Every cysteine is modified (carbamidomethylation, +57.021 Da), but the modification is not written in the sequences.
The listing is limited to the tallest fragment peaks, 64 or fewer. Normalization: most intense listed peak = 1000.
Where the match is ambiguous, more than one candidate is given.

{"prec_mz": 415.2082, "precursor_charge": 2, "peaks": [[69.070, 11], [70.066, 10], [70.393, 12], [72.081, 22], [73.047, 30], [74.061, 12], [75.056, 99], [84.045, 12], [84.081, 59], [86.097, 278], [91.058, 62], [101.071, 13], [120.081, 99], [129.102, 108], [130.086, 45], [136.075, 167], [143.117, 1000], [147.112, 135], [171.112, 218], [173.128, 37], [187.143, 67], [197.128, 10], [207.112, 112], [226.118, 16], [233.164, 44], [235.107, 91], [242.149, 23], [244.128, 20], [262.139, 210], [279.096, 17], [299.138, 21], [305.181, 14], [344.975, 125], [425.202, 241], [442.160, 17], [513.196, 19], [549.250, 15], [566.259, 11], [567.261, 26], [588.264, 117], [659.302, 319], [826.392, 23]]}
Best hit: GIAYYDK
P(correct): 0.99
Modified residues: none
Formula: C39H56N8O12
Theoretical neutral mass: 828.4018 Da
Intensity explained: 80%
Bond coverage: 5 of 6
Observed mass: 828.402 Da
Peak assignments: 84.08 = immonium K-NH3; 86.10 = immonium L/I; 129.10 = y1-H2O; 130.09 = y1-NH3; 136.08 = immonium Y; 143.12 = a2; 147.11 = y1; 171.11 = b2; 207.11 = internal AY-CO; 235.11 = internal AY; 242.15 = b3; 244.13 = y2-H2O; 262.14 = y2; 279.10 = internal YD; 425.20 = y3; 442.16 = internal YYD; 513.20 = internal AYYD; 588.26 = y4; 659.30 = y5

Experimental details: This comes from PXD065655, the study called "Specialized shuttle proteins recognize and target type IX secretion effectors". The material is from Flavobacterium johnsoniae. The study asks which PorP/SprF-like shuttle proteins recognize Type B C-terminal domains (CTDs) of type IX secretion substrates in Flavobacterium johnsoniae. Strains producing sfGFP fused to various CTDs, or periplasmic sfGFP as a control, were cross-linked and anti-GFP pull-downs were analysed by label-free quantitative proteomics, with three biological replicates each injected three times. Sample conditions: strain: CJ1827 (streptomycin-resistant derivative of ATCC 17061); material: cell lysate; medium: Casitone Yeast Extract (CYE); extract: anti-GFP co-immunoprecipitation after DSSO cross-linking. Protease for the digest: trypsin. The peptides were measured on Q Exactive Plus. Fragment m/z values are singly charged equivalents where a charge could be assigned, and as recorded otherwise.